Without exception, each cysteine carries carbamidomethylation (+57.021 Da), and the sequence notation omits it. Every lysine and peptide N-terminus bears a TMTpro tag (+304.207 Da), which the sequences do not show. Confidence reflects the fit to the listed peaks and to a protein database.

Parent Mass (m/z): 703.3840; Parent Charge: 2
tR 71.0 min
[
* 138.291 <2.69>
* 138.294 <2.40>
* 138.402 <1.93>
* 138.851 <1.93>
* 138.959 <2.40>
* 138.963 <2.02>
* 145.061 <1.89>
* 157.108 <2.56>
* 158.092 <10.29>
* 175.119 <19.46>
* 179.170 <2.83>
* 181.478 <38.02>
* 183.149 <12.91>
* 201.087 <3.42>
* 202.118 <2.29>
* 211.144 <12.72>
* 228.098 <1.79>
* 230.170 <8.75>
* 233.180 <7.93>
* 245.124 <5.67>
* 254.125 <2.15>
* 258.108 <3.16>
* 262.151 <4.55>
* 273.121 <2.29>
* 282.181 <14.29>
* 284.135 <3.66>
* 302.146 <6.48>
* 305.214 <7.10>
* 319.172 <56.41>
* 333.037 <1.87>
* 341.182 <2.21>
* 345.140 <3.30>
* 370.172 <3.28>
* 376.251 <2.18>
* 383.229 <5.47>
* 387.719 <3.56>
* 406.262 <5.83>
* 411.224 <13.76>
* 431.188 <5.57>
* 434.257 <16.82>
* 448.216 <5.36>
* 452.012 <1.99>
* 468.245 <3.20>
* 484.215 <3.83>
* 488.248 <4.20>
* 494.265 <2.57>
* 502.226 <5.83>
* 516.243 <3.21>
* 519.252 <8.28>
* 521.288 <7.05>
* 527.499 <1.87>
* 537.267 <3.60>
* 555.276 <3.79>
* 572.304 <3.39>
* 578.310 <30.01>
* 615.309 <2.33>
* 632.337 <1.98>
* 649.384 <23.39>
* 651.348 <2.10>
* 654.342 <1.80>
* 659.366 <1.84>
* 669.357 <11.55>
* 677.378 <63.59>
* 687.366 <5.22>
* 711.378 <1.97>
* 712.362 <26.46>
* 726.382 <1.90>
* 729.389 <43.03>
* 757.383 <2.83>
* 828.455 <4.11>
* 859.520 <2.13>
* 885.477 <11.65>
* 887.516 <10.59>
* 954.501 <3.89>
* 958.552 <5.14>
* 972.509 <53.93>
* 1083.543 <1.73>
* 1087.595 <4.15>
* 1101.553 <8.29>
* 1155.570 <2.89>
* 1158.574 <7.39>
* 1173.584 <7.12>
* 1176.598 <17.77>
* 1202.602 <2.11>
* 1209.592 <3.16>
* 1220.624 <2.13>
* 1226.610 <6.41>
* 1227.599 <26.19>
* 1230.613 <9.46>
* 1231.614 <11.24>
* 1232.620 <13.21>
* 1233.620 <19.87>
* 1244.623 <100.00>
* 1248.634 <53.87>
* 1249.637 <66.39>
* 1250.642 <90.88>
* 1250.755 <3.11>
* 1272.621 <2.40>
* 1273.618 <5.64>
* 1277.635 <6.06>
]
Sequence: ESGVPLAEGSR
Chance of being right: 99%
Chemical formula: C53[13C]7H101N15[15N]2O21 | Mass error: +0.1 ppm | Bonds covered: 10 of 10 | From protein: Protein WWC2 (Wwc2, Q6NXJ0) | Location: 911-921 | Organism: Mus musculus | Neutral mass: 1404.753 Da | Order not shown by the fragments: none
Matched peaks:
| m/z | ion |
|---|---|
| 157.11 | y1-H2O |
| 158.09 | y1-NH3 |
| 175.12 | y1 |
| 245.12 | y2-NH3 |
| 258.11 | int. AEG |
| 262.15 | y2 |
| 282.18 | int. PLA |
| 302.15 | y3-NH3 |
| 305.21 | whole tag |
| 319.17 | y3 |
| 341.18 | int. SGVP |
| 345.14 | int. AEGS |
| 406.26 | a1 |
| 411.22 | int. PLAE |
| 431.19 | y4-NH3 |
| 434.26 | b1 |
| 448.22 | y4 |
| 468.25 | int. PLAEG |
| 502.23 | y5-NH3 |
| 519.25 | y5 |
| 521.29 | b2 |
| 555.28 | int. PLAEGS |
| 578.31 | b3 |
| 615.31 | y6-NH3 |
| 632.34 | y6 |
| 649.38 | a4 |
| 659.37 | b4-H2O |
| 677.38 | b4 |
| 711.38 | y7-H2O |
| 712.36 | y7-NH3 |
| 729.39 | y7 |
| 828.46 | y8 |
| 859.52 | a6 |
| 885.48 | y9 |
| 887.52 | b6 |
| 954.50 | y10-H2O |
| 958.55 | b7 |
| 972.51 | y10 |
| 1087.60 | b8 |

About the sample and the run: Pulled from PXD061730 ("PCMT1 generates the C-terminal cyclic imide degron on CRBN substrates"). Species listed for the study: Homo sapiens and Mus musculus. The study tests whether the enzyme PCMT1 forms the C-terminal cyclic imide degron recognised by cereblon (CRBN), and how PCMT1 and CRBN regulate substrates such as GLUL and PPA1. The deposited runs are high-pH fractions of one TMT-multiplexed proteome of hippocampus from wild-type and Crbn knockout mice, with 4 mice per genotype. Sample conditions: run type: fraction series; material: hippocampus; tmt channels: wild type and Crbn knockout mice (4 each); fraction: 10. The sample was digested using trypsin. Instrument used: Orbitrap Eclipse. Fragmentation used: HCD.